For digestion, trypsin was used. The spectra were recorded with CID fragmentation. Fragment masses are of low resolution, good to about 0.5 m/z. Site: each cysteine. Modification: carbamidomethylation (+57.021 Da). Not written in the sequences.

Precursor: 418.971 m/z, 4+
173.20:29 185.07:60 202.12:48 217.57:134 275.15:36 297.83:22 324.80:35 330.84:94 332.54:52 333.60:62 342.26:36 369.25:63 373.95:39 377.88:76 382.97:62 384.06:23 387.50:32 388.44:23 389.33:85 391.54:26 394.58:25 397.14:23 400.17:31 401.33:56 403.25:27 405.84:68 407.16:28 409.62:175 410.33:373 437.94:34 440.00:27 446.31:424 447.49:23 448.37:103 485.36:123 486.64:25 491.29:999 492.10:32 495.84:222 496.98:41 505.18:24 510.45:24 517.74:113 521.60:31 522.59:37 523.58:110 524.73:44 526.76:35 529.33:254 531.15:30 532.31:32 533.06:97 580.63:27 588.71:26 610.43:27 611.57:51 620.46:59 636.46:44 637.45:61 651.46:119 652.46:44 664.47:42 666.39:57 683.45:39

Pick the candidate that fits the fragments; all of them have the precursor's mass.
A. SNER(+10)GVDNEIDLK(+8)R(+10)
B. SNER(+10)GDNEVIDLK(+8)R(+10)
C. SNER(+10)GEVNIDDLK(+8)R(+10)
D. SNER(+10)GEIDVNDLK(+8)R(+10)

C
b and y ions matched: 13 for A, 13 for B, 22 for C and 16 for D.

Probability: 99%
Fragment assignments: {"b2+": 202.12, "y3++": 217.57, "y8+++ or b3+": 330.84, "y6++": 389.33, "y7++": 446.31, "y11+++ or b8++": 448.37, "y12+++": 491.29, "y8++": 495.84, "y13+++": 529.33, "y5+": 664.47, "b6+": 683.45}